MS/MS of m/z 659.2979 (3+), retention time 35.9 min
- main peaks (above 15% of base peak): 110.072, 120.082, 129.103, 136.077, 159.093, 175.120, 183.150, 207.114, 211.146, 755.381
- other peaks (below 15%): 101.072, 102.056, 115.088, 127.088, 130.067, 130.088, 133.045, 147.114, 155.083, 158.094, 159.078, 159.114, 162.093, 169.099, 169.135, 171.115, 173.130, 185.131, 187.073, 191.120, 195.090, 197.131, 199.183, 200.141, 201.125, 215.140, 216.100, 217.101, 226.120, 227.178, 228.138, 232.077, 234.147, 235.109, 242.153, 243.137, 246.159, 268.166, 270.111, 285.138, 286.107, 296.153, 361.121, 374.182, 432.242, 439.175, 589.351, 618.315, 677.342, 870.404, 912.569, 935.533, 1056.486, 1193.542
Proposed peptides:
* FSFGGTEGHWDHWWAR: very high
Modified residues: none
Precursor error: +8.5 ppm
Bonds covered: 9 of 15
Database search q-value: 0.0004
Source protein: Sorting and assembly machinery component 50 homolog A (CLF_112116, G7YM96)
Precursor neutral mass: 1974.872 Da
Residues whose order the peaks leave open: F1-S2, F3-G8
Peaks accounted for: E immonium at 102.06, H immonium at 110.07, F immonium at 120.08, y1-NH3+ at 158.09, GT internal at 159.08, W immonium at 159.09, y1+ at 175.12, EG internal at 187.07, GH internal at 195.09, a2+ at 207.11, GGT internal at 216.10, b2-H2O+ at 217.10, b2+ at 235.11, y2+ at 246.16, y3+ at 432.24, HWD internal at 439.18, y4+ at 618.32, y5+ at 755.38, y6+ at 870.40, y7+ at 1056.49, y8+ at 1193.54

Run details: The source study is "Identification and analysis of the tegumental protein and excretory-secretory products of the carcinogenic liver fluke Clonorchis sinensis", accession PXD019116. Organisms in this study: Rattus norvegicus and Clonorchis sinensis. The sample: time: adult stage. Peptides were generated by digestion with trypsin. Which instrument? LTQ Orbitrap Elite.